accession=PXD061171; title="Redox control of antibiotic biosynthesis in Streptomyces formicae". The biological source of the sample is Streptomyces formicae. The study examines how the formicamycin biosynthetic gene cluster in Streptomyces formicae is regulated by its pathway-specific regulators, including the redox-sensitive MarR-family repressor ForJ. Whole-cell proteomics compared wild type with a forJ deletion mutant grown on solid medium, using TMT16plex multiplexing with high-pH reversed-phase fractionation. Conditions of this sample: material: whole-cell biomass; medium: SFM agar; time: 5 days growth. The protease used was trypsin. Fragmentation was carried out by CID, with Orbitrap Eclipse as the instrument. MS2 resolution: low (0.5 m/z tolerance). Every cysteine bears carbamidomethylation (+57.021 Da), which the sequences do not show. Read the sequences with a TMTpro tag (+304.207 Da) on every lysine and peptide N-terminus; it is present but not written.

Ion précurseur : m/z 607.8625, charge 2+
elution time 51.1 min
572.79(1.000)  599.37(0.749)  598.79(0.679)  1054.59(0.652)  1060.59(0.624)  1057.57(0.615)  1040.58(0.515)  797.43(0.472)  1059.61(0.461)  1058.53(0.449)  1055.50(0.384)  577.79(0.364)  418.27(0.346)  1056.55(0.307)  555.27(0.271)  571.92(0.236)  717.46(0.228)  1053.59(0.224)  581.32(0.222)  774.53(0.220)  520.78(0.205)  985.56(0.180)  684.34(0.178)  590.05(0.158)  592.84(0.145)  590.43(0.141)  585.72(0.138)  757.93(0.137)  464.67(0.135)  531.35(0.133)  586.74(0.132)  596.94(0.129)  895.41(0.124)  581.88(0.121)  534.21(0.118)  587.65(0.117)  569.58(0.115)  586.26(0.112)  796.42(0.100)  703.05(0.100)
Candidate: LLTAAHER
P(correct): 98%
Share of listed intensity explained: 23%
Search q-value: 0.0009
Source protein: Alpha-glucosidase/glycosyl hydrolase (KY5_0699, A0A291Q2K4)
Organism: Streptomyces formicae
Neutral mass: 1213.710 Da
Order taken from the database: T3-A5, H6-E7
Labelled peaks: 418.27 -> b1, 520.78 -> b7²⁺, 531.35 -> b2, 598.79 -> precursor-H2O²⁺, 684.34 -> y6, 774.53 -> b5, 797.43 -> y7, 1040.58 -> b7